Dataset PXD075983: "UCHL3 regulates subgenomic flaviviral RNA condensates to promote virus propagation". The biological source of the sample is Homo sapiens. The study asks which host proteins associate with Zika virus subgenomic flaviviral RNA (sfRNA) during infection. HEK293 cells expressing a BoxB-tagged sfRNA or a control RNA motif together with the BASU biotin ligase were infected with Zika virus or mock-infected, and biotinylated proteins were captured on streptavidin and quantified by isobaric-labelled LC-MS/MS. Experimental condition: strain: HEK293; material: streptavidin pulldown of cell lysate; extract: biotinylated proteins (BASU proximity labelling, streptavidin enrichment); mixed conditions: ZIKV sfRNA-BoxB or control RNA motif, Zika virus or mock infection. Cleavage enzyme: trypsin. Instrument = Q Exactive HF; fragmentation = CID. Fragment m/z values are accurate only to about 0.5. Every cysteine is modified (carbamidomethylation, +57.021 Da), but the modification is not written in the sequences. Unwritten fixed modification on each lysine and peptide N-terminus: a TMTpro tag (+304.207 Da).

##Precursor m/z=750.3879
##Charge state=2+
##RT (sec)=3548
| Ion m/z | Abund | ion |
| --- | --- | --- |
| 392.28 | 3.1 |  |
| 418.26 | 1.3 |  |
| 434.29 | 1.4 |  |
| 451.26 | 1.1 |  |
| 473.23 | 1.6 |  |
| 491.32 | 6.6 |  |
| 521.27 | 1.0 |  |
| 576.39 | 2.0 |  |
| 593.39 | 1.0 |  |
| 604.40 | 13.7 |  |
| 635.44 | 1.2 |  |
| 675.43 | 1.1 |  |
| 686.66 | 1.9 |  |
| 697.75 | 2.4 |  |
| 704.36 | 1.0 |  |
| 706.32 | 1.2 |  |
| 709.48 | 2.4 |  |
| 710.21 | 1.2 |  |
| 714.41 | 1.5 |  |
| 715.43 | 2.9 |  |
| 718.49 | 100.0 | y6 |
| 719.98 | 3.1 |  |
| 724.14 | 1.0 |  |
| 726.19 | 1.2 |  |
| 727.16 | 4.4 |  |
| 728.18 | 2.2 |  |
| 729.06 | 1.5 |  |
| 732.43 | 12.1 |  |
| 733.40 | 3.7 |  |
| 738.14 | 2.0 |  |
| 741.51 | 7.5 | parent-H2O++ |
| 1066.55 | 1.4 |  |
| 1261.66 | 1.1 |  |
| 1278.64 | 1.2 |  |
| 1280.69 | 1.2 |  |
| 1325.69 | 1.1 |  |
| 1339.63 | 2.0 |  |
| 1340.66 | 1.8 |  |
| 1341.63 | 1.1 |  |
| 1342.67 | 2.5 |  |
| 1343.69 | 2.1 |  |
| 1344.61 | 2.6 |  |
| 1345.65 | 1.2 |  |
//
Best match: ESNM[Oxidation]STLLER, probability 75%